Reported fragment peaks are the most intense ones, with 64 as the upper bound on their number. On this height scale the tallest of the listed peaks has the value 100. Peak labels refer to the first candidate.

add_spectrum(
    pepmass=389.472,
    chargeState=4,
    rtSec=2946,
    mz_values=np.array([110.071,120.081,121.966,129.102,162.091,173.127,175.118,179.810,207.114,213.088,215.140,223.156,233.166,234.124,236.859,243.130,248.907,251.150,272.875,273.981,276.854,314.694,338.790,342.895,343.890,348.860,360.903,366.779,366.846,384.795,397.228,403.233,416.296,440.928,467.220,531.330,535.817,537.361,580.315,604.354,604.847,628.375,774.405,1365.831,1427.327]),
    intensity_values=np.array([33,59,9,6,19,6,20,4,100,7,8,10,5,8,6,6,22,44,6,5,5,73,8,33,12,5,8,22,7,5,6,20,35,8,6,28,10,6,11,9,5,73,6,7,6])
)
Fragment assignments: 175.118 (y1); 416.296 (y3); 531.330 (y4); 628.375 (y5); 314.694 (y5 2+); 535.817 (y9 2+); 604.354 (y10 2+); 403.233 (y10 3+); 440.928 (y11 3+); 243.130 (b4 2+); 234.124 (b4-H2O 2+); 580.315 (b5-H2O); 207.114 (a2); 213.088 (int PD); 223.156 (int LH-CO); 251.150 (int LH); 110.071 (immonium H); 120.081 (immonium F)
Proposed peptide: SFLHLESLPDKLR
Assignment confidence: 99%
PTMs: none
Intensity explained: 69%
Precursor neutral mass: 1553.859 Da
Stretches of unproven order: S1-F2, L5-L8, K11-L12

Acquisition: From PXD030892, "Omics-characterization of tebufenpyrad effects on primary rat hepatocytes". The sample material stems from Rattus norvegicus. Cells lysed in IP lysis buffer; media proteins acetone-precipitated; urea denaturation, TCEP reduction, iodoacetamide alkylation, trypsin digestion, C18 tip desalting; LC-MS/MS on Q Exactive. Sample conditions: treatment: vehicle (DMSO); dose: 0 µM (1% DMSO); time: 24 h. Proteolysis was carried out with trypsin. Spectrometer: Q Exactive.